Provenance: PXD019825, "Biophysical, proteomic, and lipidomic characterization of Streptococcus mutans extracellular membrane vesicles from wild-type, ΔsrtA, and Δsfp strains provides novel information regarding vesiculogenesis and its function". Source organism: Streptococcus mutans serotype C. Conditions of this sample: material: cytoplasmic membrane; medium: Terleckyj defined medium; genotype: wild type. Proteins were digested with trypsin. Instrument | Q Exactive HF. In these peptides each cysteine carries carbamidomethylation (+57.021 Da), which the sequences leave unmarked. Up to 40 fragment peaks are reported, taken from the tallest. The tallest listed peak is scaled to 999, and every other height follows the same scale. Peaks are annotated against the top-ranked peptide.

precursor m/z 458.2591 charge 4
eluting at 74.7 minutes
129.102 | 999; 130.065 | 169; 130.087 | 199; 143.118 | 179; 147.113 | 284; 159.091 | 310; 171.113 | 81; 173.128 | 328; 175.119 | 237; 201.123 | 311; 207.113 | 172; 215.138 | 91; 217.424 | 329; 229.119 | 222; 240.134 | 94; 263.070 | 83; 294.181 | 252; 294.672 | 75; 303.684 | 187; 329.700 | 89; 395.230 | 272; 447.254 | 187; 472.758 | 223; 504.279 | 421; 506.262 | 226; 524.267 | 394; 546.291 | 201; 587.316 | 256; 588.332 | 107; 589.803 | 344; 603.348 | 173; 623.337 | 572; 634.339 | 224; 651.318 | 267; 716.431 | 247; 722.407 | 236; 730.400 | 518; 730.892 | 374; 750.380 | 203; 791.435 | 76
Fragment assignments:
159.091 → imm. W
175.119 → y1
215.138 → a2
294.672 → y4++
472.758 → y7++
546.291 → y8++
588.332 → y4
589.803 → y9++
722.407 → b7-NH3
730.400 → y12++
Peptide candidates:
#1 IEKPALSFLQDAWRR - good, 90%
Modifications: none; Matched intensity: 23%; Cleavages seen: 6 of 14; Precursor neutral mass: 1829.007 Da; Stretches of unproven order: I1-K3, P4-L6, L9-D11, A12-R14